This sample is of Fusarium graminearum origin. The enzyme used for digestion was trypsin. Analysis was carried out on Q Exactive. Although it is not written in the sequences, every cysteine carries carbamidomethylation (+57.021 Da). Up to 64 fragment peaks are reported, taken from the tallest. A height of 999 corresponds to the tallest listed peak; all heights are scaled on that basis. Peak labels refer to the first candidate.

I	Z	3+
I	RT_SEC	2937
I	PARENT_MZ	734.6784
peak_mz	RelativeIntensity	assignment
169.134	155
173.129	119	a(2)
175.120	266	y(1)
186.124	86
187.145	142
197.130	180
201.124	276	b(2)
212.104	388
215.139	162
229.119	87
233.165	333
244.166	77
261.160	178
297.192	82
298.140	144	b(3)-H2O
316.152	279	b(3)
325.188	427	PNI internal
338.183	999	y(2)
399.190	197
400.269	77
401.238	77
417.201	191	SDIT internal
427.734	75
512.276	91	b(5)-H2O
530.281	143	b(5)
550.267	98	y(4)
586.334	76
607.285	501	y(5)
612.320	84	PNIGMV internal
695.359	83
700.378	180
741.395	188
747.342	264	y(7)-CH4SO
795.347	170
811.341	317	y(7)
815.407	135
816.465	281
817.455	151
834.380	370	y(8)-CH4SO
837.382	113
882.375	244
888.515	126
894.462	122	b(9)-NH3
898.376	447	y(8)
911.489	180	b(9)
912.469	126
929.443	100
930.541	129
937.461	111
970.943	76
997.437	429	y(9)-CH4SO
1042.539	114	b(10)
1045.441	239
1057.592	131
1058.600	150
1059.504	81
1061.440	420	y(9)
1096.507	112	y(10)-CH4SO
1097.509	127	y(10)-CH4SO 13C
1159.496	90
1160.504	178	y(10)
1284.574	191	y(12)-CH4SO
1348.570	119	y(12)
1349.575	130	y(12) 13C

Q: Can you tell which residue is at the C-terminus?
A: Arginine, written R.

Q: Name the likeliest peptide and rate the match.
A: ISDITPNIGMVYSGM[+15.9949]GPDYR - confident

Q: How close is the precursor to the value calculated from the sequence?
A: The deviation from the calculated m/z of 734.6784 is 0.0 ppm.

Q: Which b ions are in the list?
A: b2, b3, b5, b9 and b10.

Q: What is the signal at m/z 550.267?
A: At m/z 550.267: y(4), corresponding to the last 4 residues (PDYR), charge 1+.